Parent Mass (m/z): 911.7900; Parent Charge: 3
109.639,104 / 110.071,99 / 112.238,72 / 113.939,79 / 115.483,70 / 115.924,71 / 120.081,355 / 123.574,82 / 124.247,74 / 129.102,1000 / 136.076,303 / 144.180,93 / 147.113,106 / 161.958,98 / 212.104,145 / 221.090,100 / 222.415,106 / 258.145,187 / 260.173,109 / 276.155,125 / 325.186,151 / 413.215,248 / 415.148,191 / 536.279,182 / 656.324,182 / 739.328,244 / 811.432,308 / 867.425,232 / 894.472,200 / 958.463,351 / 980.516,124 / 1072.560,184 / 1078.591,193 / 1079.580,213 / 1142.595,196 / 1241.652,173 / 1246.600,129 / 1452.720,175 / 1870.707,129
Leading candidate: IKPDSDPNIVSDFYAIM(+15.99)GDILHEK
Posterior probability: 99%
Modifications: oxidation on M17; Molecular formula: C122H189N29O40S; Calculated monoisotopic mass: 2732.3367 Da; Mass error: +4.2 ppm; Share of listed intensity explained: 78%; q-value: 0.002; Neutral mass: 2732.348 Da; Residues the ladder does not order: I1-K2, P3-D6, P7-N8, S11-D12, F13-Y14, G18-L21
Peak labels: [(147.113, "y1 +K"), (276.155, "y2 +E"), (413.215, "y3 +H"), (811.432, "y7"), (958.463, "y8 +M(+15.99)"), (536.279, "y9^2 +I"), (1142.595, "y10 +A"), (1452.720, "y12 +FY"), (1246.600, "y22^2"), (656.324, "b6"), (867.425, "b8 +PN"), (980.516, "b9 +I"), (1079.580, "b10 +V"), (129.102, "y1-H2O"), (258.145, "y2-H2O"), (894.472, "y8-CH4SO"), (1078.591, "y10-CH4SO"), (1241.652, "y11-CH4SO"), (212.104, "internal PN"), (325.186, "internal PNI"), (415.148, "internal PDSD"), (110.071, "imm(H)"), (120.081, "imm(F)"), (136.076, "imm(Y)")]

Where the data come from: The sample was sourced from Prevotella intermedia ATCC 25611 = DSM 20706. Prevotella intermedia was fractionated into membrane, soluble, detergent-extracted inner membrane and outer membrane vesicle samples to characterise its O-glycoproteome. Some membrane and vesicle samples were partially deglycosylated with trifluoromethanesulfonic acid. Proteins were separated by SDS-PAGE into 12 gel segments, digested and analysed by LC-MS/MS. Sample details: strain: ATCC 25611. Digested with trypsin. What were the spectra measured on? Orbitrap Fusion Lumos.